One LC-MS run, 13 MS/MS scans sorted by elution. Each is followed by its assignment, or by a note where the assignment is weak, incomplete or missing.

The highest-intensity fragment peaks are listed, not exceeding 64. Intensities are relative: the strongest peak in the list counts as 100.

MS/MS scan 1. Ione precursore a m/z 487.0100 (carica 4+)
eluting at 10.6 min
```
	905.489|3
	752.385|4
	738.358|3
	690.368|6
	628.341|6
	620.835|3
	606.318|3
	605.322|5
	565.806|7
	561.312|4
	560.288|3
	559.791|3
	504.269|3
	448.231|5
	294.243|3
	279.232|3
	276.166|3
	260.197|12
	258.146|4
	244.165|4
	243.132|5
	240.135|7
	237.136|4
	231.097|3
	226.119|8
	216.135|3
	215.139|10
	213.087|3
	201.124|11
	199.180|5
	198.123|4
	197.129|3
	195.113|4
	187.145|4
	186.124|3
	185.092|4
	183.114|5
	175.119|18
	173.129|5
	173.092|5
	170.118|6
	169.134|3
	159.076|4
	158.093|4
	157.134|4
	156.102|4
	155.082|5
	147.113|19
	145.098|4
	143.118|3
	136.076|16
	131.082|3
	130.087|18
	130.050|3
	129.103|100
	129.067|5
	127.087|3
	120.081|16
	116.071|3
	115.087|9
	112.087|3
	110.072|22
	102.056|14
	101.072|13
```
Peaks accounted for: 147.113 y1, 260.197 y2, 690.368 y6, 905.489 y8, 565.806 y10++, 738.358 y13++, 243.132 b2, 628.341 b11++, 129.103 y1-H2O, 130.087 y1-NH3, 237.136 y4-NH3++, 448.231 b8-NH3++, 215.139 a2, 101.072 Q immonium, 102.056 E immonium
Sequence: IEVKEESPQSKAETELK (prob. 90%)
Species: Homo sapiens

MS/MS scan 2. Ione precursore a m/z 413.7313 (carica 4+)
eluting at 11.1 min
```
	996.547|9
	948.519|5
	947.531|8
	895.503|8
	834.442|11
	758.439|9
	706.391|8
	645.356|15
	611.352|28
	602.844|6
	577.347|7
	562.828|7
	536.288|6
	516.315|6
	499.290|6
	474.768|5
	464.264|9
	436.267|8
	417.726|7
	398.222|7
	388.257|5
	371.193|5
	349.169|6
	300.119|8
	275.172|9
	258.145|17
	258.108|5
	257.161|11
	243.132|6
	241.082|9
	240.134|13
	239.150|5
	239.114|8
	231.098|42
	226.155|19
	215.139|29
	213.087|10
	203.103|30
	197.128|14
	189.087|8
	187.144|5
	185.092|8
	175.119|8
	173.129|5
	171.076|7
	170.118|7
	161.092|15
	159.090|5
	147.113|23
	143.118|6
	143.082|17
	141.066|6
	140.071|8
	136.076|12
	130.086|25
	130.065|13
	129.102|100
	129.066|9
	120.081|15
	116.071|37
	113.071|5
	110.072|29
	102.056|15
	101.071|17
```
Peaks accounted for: 147.113 y1, 275.172 y2, 388.257 y3, 516.315 y4, 645.356 y5, 758.439 y6, 895.503 y7, 996.547 y8, 562.828 y9++, 611.352 y10++, 189.087 b2, 129.102 y1-H2O, 130.086 y1-NH3, 257.161 y2-H2O, 258.145 y2-NH3, 499.290 y4-NH3, 602.844 y10-NH3++, 171.076 b2-H2O, 300.119 b3-H2O, 161.092 a2, 371.193 int(IEQ), 464.264 int(PKTH), 577.347 int(PKTHI), 706.391 int(PKTHIE), 101.071 Q immonium, 102.056 E immonium, 110.072 H immonium
Sequence: STELPKTHIEQIQK (prob. 99%)
Species: Homo sapiens

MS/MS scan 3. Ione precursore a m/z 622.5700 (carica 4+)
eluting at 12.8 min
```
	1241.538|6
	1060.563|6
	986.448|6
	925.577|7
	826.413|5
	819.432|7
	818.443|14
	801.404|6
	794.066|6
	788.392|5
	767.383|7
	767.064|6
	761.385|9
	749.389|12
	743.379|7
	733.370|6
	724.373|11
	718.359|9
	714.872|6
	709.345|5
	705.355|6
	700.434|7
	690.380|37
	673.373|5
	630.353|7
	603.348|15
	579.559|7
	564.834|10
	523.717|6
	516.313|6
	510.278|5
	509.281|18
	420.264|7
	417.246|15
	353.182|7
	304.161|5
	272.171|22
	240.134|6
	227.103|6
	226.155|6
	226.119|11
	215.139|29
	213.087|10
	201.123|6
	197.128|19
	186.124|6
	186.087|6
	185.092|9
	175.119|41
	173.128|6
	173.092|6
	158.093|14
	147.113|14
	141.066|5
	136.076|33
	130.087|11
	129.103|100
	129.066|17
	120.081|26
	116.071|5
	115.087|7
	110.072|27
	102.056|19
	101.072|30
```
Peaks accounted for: 175.119 y1, 304.161 y2, 417.246 y3, 516.313 y4, 603.348 y5, 690.380 y6, 818.443 y7, 1060.563 y9, 630.353 y11++, 158.093 y1-NH3, 801.404 y7-NH3, 353.182 b3-H2O, 509.281 b4-H2O, 705.355 b12-H2O++, 826.413 b14-H2O++, 102.056 a1, 215.139 a2, 101.072 Q immonium
Sequence: EIQRLQEDTDKANKQSSVLER (prob. 90%)
Species: Homo sapiens

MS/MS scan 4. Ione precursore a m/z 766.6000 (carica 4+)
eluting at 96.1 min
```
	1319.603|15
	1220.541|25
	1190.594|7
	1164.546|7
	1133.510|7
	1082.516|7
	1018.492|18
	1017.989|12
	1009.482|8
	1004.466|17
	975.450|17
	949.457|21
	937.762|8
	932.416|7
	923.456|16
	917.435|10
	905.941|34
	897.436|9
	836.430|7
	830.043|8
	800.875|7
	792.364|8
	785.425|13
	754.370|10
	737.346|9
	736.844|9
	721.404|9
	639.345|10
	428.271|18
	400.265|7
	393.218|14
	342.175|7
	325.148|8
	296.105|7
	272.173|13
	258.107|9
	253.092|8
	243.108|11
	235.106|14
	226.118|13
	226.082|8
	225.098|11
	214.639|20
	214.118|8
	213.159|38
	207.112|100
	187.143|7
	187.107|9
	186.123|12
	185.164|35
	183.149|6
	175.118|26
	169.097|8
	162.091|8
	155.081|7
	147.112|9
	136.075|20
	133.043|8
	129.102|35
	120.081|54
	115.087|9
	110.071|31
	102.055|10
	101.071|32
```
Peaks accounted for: 175.118 y1, 272.173 y2, 428.271 y3, 214.639 y3++, 785.425 y6, 393.218 y6++, 736.844 y12++, 800.875 y13++, 905.941 y15++, 949.457 y16++, 1017.989 y17++, 1082.516 y18++, 235.106 b2, 792.364 y13-NH3++, 897.436 y15-NH3++, 1009.482 y17-NH3++, 207.112 a2, 186.123 int(NV-CO), 214.118 int(NV), 225.098 int(HS), 101.071 Q immonium, 102.055 E immonium, 110.071 H immonium, 120.081 F immonium, 133.043 C(cam) immonium, 136.075 Y immonium, 737.346 y12++ 13C, 1018.492 y17++ 13C
Sequence: SFQN[+0.9840]VC[+57.0215]YEHSPLQMNNVNDLEDRPR (prob. 40%) / SFQNVC[+57.0215]YEHSPLQMNNVNDLEDRPR with an M+1 precursor (prob. 30%) / SFQ[+0.9840]NVC[+57.0215]YEHSPLQMNNVNDLEDRPR (prob. 20%)
Species: Homo sapiens

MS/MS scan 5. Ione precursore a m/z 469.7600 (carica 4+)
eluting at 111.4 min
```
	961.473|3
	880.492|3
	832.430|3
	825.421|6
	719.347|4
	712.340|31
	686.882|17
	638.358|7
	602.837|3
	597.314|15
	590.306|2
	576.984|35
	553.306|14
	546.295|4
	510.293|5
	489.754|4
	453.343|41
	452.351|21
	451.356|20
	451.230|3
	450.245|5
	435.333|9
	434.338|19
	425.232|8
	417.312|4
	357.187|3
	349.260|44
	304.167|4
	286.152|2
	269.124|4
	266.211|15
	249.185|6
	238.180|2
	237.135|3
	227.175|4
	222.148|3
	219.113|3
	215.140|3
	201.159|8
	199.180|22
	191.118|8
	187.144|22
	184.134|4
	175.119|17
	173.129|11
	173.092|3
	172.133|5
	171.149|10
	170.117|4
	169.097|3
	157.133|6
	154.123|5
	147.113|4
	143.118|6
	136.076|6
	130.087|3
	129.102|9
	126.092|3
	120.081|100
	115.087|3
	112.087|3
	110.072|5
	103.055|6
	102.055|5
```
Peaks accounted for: 175.119 y1, 451.230 y3, 425.232 y6++, 489.754 y7++, 546.295 y8++, 602.837 y9++, 638.358 y10++, 686.882 y11++, 510.293 y12+++, 553.306 y13+++, 576.984 y14+++, 219.113 b2, 286.152 y2-H2O, 590.306 y4-NH3, 719.347 y5-NH3, 832.430 y6-NH3, 961.473 y7-NH3, 191.118 a2, 357.187 int(AER), 102.055 E immonium, 112.087 R-NH3 immonium, 120.081 F immonium
Sequence: FAERPALLELERFER (prob. 99%)
Species: Homo sapiens

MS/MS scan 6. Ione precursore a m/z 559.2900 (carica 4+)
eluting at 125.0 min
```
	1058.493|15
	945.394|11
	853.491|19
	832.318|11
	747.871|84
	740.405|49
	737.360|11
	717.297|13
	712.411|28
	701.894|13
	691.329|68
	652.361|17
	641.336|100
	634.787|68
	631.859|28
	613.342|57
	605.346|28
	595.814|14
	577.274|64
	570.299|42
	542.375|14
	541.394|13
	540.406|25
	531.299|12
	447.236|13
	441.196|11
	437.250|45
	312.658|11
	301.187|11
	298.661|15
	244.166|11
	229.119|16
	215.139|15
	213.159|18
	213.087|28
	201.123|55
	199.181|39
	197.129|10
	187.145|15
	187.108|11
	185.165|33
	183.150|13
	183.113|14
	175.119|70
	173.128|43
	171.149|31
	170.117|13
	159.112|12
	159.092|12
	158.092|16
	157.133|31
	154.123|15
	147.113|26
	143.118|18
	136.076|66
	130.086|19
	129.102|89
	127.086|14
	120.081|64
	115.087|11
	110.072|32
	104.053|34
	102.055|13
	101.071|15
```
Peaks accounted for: 175.119 y1, 437.250 y3, 737.360 y6, 447.236 y7++, 577.274 y9++, 634.787 y10++, 691.329 y11++, 747.871 y12++, 570.299 b5, 641.336 b6, 740.405 b7, 853.491 b8, 158.092 y1-NH3, 312.658 b6-NH3++, 613.342 a6, 712.411 a7, 185.165 int(VL-CO), 201.123 int(DI-CO), 213.159 int(VL), 229.119 int(DI), 101.071 Q immonium, 102.055 E immonium, 104.053 M immonium, 136.076 Y immonium
Sequence: ARDINAVLIDMERQGDVYR (prob. 99%)
Species: Homo sapiens

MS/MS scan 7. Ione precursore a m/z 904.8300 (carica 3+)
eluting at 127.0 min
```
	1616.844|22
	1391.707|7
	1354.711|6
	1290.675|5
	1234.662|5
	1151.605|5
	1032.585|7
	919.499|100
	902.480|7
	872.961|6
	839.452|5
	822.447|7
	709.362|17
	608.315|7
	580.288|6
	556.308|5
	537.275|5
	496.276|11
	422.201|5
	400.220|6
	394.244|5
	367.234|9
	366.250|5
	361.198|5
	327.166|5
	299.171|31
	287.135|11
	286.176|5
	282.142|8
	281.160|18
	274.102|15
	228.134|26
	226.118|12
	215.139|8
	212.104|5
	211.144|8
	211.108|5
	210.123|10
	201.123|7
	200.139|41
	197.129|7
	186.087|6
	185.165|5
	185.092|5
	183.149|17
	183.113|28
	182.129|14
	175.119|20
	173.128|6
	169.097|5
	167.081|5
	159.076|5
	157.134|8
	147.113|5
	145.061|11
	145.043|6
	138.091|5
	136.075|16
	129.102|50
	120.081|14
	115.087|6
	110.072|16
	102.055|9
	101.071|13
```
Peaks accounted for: 175.119 y1, 537.275 y4, 608.315 y5, 709.362 y6, 822.447 y7, 919.499 y8, 1032.585 y9, 1290.675 y12, 1616.844 y15, 872.961 y16++, 228.134 b2, 299.171 b3, 902.480 y8-NH3, 1234.662 y24-NH3++, 210.123 b2-H2O, 211.108 b2-NH3, 281.160 b3-H2O, 282.142 b3-NH3, 394.244 b4-H2O, 496.276 b5-NH3, 101.071 a1, 200.139 a2, 159.076 int(TG), 173.128 int(SI-CO), 183.113 int(SI-H2O), 183.149 int(IP-CO), 197.129 int(IT-H2O), 201.123 int(SI), 211.144 int(IP), 215.139 int(IT), 226.118 int(PQ), 286.176 int(AIT), 287.135 int(QTG), 327.166 int(PQT), 120.081 F immonium
Sequence: QVAITGQ[+0.9840]LGVKPQTGNSIPLTATNFR (prob. 50%) / QVAITGQLGVKPQTGNSIPLTATNFR with an M+1 precursor (prob. 45%)
Species: Homo sapiens

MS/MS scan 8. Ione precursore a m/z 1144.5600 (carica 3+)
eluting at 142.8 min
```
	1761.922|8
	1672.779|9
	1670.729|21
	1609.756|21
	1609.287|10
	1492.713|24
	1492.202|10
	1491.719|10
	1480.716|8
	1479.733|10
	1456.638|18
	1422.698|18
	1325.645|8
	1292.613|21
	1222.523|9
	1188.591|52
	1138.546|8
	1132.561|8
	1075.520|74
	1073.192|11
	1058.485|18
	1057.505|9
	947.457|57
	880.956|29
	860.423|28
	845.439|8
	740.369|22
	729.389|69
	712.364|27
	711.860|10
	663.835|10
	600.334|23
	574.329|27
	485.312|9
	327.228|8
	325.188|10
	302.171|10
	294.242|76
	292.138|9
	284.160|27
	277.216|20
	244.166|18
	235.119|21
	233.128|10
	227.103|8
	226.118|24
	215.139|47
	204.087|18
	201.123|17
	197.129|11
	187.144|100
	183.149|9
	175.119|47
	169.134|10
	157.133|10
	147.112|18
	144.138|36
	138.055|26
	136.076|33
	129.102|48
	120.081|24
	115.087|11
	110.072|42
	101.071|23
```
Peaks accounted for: 175.119 y1, 729.389 y6, 860.423 y7, 947.457 y8, 1075.520 y9, 1188.591 y10, 1325.645 y11, 1422.698 y12, 711.860 y12++, 1479.733 y13, 740.369 y13++, 845.439 y15++, 880.956 y16++, 1491.719 y27++, 215.139 b2, 302.171 b3, 712.364 y6-NH3, 1057.505 y9-H2O, 1058.485 y9-NH3, 197.129 b2-H2O, 284.160 b3-H2O, 187.144 a2, 1138.546 precursor-NH3+++, 201.123 int(LS), 235.119 int(PH), 292.138 int(GPH), 101.071 Q immonium, 110.072 H immonium, 120.081 F immonium, 136.076 Y immonium
Sequence: TLSFGSDLNYATREDAPIGPHLQSMPSEQIR with an M+1 precursor (prob. 75%) / TLSFGSDLN[+0.9840]YATREDAPIGPHLQSMPSEQIR (prob. 10%)
Deamidation and a 13C precursor both add about 1 Da.
Species: Homo sapiens

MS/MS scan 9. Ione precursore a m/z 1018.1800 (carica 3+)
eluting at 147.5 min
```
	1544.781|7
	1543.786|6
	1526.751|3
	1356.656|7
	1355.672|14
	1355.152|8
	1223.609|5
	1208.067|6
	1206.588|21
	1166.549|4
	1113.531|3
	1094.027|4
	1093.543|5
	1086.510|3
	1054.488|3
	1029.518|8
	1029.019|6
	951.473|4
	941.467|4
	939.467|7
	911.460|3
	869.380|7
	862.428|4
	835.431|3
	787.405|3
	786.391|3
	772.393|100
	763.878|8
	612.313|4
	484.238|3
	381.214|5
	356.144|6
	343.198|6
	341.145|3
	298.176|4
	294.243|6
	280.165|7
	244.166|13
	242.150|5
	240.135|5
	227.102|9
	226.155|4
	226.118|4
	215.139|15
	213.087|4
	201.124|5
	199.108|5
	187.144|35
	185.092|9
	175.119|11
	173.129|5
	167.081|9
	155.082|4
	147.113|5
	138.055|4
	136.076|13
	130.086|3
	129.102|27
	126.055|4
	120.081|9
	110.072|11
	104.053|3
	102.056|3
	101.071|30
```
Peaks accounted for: 175.119 y1, 939.467 y7, 1054.488 y8, 1543.786 y12, 772.393 y12++, 1029.019 y17++, 1093.543 y18++, 1206.588 y20++, 1355.152 y23++, 215.139 b2, 343.198 b3, 381.214 y6-H2O++, 1526.751 y12-NH3, 763.878 y12-NH3++, 187.144 a2, 167.081 int(PS-H2O), 173.129 int(SL-CO), 185.092 int(PS), 199.108 int(PE-CO), 201.124 int(SL), 213.087 int(DP), 226.118 int(QP), 227.102 int(PE), 242.150 int(LQ), 280.165 int(PSL-H2O), 298.176 int(PSL), 356.144 int(PEE), 101.071 Q immonium, 102.056 E immonium, 110.072 H immonium, 136.076 Y immonium, 1029.518 y17++ 13C, 1544.781 y12 13C
Sequence: TLQPSLPEEGVELDPHVRDC[+57.0215]VQTYIR with an M+1 precursor (prob. 90%)
Species: Homo sapiens

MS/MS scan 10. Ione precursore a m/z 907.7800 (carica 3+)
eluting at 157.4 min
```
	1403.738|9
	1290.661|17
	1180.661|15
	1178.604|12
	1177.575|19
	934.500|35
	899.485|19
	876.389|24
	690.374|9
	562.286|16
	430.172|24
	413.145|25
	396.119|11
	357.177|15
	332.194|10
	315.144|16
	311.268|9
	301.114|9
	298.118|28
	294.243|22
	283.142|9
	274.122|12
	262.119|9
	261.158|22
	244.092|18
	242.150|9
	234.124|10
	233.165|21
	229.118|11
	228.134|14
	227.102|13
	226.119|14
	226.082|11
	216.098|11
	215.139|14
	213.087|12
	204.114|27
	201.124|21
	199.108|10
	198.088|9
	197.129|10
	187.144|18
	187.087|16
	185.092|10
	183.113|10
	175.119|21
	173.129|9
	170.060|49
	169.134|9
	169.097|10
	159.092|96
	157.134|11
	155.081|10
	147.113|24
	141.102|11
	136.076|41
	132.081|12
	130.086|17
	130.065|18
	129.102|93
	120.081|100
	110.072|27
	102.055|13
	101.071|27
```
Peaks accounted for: 147.113 y1, 261.158 y2, 332.194 y3, 562.286 y5, 690.374 y6, 934.500 y8, 1177.575 y10, 1290.661 y11, 1403.738 y12, 315.144 b2, 430.172 b3, 129.102 y1-H2O, 130.086 y1-NH3, 298.118 b2-NH3, 413.145 b3-NH3, 301.114 int(NDA), 357.177 int(QDI), 101.071 Q immonium, 102.055 E immonium, 120.081 F immonium, 159.092 W immonium
Sequence: WQDIQNDAQFAIINEPFKTEANK with an M+1 precursor (prob. 45%) / WQDIQN[+0.9840]DAQFAIINEPFKTEANK (prob. 20%) / WQDIQNDAQ[+0.9840]FAIINEPFKTEANK (prob. 15%) / WQDIQ[+0.9840]NDAQFAIINEPFKTEANK (prob. 10%)
Species: Homo sapiens

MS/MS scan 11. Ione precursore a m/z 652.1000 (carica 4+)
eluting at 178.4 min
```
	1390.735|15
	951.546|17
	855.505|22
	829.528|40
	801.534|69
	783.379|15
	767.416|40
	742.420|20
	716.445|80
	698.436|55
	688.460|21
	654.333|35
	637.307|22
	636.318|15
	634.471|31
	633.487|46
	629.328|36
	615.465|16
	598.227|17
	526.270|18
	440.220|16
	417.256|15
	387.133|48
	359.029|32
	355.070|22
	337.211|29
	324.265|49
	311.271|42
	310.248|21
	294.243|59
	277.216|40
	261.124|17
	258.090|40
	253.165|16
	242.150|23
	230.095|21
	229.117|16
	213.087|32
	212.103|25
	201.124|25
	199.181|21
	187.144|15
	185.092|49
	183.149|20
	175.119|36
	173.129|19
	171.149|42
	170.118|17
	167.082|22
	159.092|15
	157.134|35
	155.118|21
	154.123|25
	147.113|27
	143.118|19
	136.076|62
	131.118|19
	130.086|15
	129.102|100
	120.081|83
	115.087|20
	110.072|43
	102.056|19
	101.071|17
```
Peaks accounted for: 147.113 y1, 526.270 y4, 654.333 y5, 767.416 y6, 951.546 y8, 1390.735 y12, 716.445 b6, 829.528 b7, 129.102 y1-H2O, 130.086 y1-NH3, 637.307 y5-NH3, 253.165 b2-NH3, 698.436 b6-H2O, 801.534 a7, 387.133 int(PC[+57.0215]E), 598.227 int(PC[+57.0215]EPN), 101.071 Q immonium, 102.056 E immonium, 110.072 H immonium, 120.081 F immonium
Sequence: IRVIFSIPC[+57.0215]EPNLDALIQNQHK (prob. 90%)
Species: Homo sapiens

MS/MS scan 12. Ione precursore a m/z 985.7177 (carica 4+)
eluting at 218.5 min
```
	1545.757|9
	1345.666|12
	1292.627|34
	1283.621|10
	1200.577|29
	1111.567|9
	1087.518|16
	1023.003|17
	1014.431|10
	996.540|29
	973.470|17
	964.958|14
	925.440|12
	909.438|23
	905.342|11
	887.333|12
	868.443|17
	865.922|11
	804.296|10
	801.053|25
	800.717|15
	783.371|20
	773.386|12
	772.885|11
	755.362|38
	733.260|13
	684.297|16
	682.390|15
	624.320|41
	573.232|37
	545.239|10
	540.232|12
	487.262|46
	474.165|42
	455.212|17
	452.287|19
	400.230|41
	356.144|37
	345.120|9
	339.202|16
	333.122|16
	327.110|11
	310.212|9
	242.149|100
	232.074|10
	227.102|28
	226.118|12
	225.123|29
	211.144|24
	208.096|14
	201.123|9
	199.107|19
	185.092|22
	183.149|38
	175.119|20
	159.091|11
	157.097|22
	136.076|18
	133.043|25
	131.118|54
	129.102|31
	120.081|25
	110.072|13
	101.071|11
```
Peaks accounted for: 175.119 y1, 400.230 y4, 487.262 y5, 624.320 y6, 755.362 y7, 868.443 y8, 996.540 y9, 1111.567 y10, 1345.666 y12, 772.885 y14++, 865.922 y15++, 909.438 y16++, 973.470 y17++, 1023.003 y18++, 1087.518 y19++, 1200.577 y21++, 800.717 y21+++, 242.149 b2, 339.202 b3, 452.287 b4, 925.440 b8, 964.958 y17-NH3++, 225.123 b2-NH3, 157.097 int(PS-CO), 183.149 int(PL-CO), 185.092 int(PS), 199.107 int(TP), 211.144 int(PL), 226.118 int(QP), 227.102 int(PE), 232.074 int(C[+57.0215]A), 327.110 int(PSC[+57.0215]-H2O), 333.122 int(C[+57.0215]AT), 345.120 int(PSC[+57.0215]), 356.144 int(PEE), 455.212 int(PEEV), 474.165 int(PSC[+57.0215]E), 540.232 int(PSPEE), 573.232 int(PSC[+57.0215]EV), 684.297 int(PLPSC[+57.0215]E), 733.260 int(PSC[+57.0215]EVC[+57.0215]), 101.071 Q immonium, 110.072 H immonium, 120.081 F immonium, 133.043 C(cam) immonium, 159.091 W immonium, 773.386 y14++ 13C, 801.053 y21+++ 13C
Sequence: LQPLPSC[+57.0215]EVC[+57.0215]ATPSPEEVQSWAQSFDKLMHSPAGR (prob. 99%)
Species: Homo sapiens

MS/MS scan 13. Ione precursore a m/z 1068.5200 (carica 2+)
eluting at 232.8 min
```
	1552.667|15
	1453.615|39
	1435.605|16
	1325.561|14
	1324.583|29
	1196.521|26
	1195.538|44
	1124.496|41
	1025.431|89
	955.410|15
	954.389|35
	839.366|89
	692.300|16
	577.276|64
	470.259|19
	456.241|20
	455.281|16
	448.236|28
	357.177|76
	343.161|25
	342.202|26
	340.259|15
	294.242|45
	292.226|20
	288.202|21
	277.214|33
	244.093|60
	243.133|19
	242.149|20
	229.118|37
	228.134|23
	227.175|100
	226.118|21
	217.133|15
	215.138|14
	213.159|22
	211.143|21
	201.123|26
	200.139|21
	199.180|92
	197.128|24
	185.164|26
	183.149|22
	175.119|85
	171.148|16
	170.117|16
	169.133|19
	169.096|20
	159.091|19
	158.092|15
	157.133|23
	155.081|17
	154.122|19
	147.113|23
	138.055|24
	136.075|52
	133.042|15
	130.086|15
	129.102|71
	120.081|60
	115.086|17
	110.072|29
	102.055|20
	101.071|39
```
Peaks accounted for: 175.119 y1, 288.202 y2, 448.236 y3, 577.276 y4, 692.300 y5, 839.366 y6, 954.389 y7, 1025.431 y8, 1124.496 y9, 1195.538 y10, 1324.583 y11, 1453.615 y12, 1552.667 y13, 227.175 b2, 340.259 b3, 455.281 b4, 158.092 y1-NH3, 1435.605 y12-H2O, 199.180 a2, 200.139 int(QV-CO), 201.123 int(LD-CO), 228.134 int(QV), 229.118 int(LD), 242.149 int(AVA), 244.093 int(DQ), 342.202 int(LLD), 343.161 int(DQV), 357.177 int(LDQ), 456.241 int(LDQV), 470.259 int(LLDQ), 101.071 Q immonium, 102.055 E immonium, 120.081 F immonium, 133.042 C(cam) immonium
Sequence: ILLDQVEEAVADFDEC[+57.0215]IR with an M+1 precursor (prob. 90%)
Species: Homo sapiens

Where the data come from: organism=Homo sapiens. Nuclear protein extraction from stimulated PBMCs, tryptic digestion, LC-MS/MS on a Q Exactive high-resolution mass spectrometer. Experimental condition: material: peripheral blood mononuclear cells; treatment: inflammatory stimulation; extract: nuclear proteins; method: Q Exactive LC-MS/MS. Proteolysis was carried out with trypsin. Peptide fragmentation: HCD.